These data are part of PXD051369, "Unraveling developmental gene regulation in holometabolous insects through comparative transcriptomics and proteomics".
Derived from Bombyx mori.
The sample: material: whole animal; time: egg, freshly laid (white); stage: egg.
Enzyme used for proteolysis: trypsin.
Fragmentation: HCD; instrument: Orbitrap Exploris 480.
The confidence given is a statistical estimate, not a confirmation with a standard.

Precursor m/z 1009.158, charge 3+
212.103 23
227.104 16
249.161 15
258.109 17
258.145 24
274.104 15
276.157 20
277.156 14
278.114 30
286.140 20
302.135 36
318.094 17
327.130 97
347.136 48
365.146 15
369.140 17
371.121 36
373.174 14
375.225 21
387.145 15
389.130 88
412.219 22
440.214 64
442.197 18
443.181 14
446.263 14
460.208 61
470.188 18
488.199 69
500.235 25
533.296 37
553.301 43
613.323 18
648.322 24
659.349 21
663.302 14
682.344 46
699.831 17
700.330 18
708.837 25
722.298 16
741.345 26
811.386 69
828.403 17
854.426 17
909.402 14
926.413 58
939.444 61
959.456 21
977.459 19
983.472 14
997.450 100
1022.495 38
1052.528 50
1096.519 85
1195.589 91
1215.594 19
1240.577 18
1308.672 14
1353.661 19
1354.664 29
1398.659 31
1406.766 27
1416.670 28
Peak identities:
ion	m/z
y9	997.45
PND internal	327.13
y11	1195.59
y10	1096.52
y7	811.39
PNDI internal	440.21
y8	926.41
YNS-18 internal	347.14
PNDILE internal	682.34
PNDIL internal	553.30
y5	533.30
b3	302.14
b12 iso1	1354.66
b7	741.35
LEEQ internal	500.24
y6	648.32
y2-18	258.15
y3	375.23
y2	276.16
VAD internal	286.14
b12	1353.66
b11	1240.58
y15-17^2	828.40
b8	854.43
YNS internal	365.15
DSA internal	274.10
b9	983.47
DSAV internal	373.17
y12	1308.67
y4	446.26
Interpretation: SDVPNDILEEQLYNSIVVADYDSAVEK
Match confidence: 99%
Not ruled out: n/a
Cleavages seen: 17 of 26 | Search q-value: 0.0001 | Neutral mass: 3024.452 Da | Order not shown by the fragments: S1-V3, P4-I7, E10-Q11, Y13-S15, E26-K27